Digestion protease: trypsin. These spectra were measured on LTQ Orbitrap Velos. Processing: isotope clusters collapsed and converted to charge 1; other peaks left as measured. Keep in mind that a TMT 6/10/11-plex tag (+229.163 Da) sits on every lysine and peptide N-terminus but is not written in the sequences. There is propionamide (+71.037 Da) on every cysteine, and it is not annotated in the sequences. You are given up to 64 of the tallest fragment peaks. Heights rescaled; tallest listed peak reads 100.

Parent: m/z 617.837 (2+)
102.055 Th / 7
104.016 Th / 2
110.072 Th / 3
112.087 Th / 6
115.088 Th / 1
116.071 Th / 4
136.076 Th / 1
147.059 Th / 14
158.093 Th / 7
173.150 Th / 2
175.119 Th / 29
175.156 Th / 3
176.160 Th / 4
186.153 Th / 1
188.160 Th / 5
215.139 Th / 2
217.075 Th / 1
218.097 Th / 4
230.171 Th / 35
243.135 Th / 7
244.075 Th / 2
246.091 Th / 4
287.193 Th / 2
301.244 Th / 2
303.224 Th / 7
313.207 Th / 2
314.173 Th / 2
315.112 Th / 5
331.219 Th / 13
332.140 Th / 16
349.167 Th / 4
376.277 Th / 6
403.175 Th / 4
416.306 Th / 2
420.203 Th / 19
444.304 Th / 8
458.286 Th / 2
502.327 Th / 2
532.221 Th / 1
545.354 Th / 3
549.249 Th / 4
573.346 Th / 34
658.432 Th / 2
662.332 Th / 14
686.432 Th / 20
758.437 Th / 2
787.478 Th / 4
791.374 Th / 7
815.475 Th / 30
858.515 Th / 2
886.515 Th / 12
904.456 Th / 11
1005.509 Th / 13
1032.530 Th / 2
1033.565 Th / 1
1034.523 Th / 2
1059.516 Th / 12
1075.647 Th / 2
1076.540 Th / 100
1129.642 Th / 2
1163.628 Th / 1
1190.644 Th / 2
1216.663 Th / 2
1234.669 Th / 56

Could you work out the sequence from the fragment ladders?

The precursor sits at m/z 617.837 with charge 2+, so the neutral mass is 1233.659 Da.

y series, C-terminal end first, starting from the mass of water plus a proton (19.018):
y1 175.119: +156.101 = R
y2 349.167: +174.048 = C(+71.04)
y3 420.203: +71.036 = A
y4 549.249: +129.046 = E
y5 662.332: +113.083 = L/I
y6 791.374: +129.042 = E
y7 904.456: +113.082 = L/I
Beyond the last y ion, up to the whole peptide (MH+): 330.21 = T with the terminal +229.16

b series, read from the N-terminus, beginning at a proton (1.007):
b1 331.219: +330.212 = T with the terminal +229.16
b2 444.304: +113.085 = L/I
b3 573.346: +129.042 = E
b4 686.432: +113.086 = L/I
b5 815.475: +129.043 = E
b6 886.515: +71.040 = A
The gap from the last b ion to the whole peptide (MH+, less water) is 330.14, which corresponds to a gap consistent with C(+71.04) + R

The assignment is TLEIEACR, and calculation gives its mass as 1233.659 Da. Caveat: nothing in these steps tells L from I.

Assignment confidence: 0.99
Marked peaks: 102.055 is imm. E, 112.087 is imm. R-NH3, 158.093 is y1-NH3, 175.119 is y1, 215.139 is int(LE-CO), 218.097 is int(AC-CO), 230.171 is tag ion, 243.135 is int(LE), 246.091 is int(AC), 303.224 is a1, 314.173 is int(IEA), 331.219 is b1, 332.140 is y2-NH3, 349.167 is y2, 403.175 is y3-NH3, 416.306 is a2, 420.203 is y3, 444.304 is b2, 532.221 is y4-NH3, 545.354 is a3, 549.249 is y4, 573.346 is b3, 658.432 is a4, 662.332 is y5, 686.432 is b4, 787.478 is a5, 791.374 is y6, 815.475 is b5, 858.515 is a6, 886.515 is b6, 904.456 is y7, 1234.669 is prec